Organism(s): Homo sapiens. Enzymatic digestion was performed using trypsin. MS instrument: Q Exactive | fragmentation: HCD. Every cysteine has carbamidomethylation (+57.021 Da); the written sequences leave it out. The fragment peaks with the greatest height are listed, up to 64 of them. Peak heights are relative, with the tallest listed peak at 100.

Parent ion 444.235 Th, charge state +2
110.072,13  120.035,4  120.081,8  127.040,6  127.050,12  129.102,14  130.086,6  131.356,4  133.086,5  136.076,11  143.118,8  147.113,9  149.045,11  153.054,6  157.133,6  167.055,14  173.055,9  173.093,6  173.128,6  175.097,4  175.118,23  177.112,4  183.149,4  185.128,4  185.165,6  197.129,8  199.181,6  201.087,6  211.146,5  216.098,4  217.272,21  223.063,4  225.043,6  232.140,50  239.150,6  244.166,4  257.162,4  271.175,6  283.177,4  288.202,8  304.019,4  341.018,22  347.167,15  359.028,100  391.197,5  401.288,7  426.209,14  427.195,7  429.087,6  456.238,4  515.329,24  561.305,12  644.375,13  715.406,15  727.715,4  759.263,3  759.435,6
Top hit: GDAENLLR
Confidence: 99%
PTMs: none; Elemental formula: C36H62N12O14; Monoisotopic mass: 886.4508 Da; Backbone bonds with an ion: 6 of 7; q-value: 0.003
Ion assignments: 515.329: y4 | 175.118: y1 | 715.406: y6 | 644.375: y5 | 173.055: b2 | 288.202: y2 | 401.288: y3 | 271.175: y2-17 | 216.098: a3